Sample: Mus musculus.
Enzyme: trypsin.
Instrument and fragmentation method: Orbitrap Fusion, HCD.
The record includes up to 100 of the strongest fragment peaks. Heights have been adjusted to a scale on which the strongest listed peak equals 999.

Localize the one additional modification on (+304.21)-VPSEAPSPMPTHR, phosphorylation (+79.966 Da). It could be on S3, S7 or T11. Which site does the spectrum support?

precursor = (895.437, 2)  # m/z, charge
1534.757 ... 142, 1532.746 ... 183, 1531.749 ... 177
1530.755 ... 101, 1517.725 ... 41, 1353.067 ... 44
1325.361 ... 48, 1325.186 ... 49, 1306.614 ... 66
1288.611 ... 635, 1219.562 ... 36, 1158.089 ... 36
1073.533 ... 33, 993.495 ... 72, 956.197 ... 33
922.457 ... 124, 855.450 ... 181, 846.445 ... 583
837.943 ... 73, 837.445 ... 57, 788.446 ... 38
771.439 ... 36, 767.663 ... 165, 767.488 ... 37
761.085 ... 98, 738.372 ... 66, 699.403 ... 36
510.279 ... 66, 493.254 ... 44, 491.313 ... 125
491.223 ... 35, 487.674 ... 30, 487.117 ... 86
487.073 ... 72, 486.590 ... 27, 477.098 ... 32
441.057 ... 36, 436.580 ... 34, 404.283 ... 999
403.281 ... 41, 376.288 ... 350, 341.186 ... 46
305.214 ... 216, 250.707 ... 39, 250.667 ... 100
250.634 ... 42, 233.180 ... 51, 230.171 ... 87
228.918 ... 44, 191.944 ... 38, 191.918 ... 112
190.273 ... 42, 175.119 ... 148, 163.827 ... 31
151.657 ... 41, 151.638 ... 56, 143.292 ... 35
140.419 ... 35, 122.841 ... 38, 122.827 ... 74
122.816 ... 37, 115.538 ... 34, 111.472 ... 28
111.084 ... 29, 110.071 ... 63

It sits on S3: (+304.21)-VPS(+79.97)EAPSPMPTHR. The evidence from y8 at 922.457 and y9 at 993.495 fits S3 and not S7. A fit to y4 at 510.279, y8 at 922.457 and y9 at 993.495 is obtained with S3 and not with T11.

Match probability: 98%
Marked peaks: {"175.119": "y1", "510.279": "y4", "738.372": "y6", "922.457": "y8", "993.495": "y9", "404.283": "b1", "493.254": "y4-NH3", "1288.611": "y12-H3PO4", "699.403": "b4-H3PO4", "376.288": "a1", "846.445": "parent-H3PO4²⁺", "110.071": "imm. H", "305.214": "cleaved tag"}